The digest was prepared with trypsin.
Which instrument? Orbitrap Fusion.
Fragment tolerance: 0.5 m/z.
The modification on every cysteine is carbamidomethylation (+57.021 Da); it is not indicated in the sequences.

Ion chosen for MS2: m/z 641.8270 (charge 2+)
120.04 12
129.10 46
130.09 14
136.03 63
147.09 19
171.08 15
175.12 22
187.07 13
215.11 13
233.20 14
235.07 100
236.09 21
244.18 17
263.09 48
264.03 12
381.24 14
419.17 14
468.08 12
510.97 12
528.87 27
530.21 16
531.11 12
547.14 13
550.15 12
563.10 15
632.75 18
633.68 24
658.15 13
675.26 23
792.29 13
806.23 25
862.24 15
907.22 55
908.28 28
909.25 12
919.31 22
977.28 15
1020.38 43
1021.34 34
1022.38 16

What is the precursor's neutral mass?
1281.639 Da, found by subtracting 1.00728 from the m/z and multiplying the difference by 2.

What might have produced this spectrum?
- YVITMQQGSQK [0.99]

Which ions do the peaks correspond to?
147.09 -> y1+, 419.17 -> y4+, 547.14 -> y5+, 675.26 -> y6+, 806.23 -> y7+, 907.22 -> y8+, 1020.38 -> y9+, 510.97 -> y9++, 263.09 -> b2+, 129.10 -> y1-H2O+, 530.21 -> y5-NH3+, 658.15 -> y6-NH3+, 235.07 -> a2+, 632.75 -> precursor-H2O++, 908.28 -> y8+ isotope, 1021.34 -> y9+ isotope

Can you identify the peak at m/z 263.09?
At m/z 263.09: b2+, corresponding to the first 2 residues (YV), charge 1+.

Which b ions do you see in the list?
b2.

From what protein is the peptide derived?
Protein lin-54 homolog (mip120, A1Z9E2, Drosophila melanogaster), residues 557 to 567 (not unique: other genes encoding it, 1).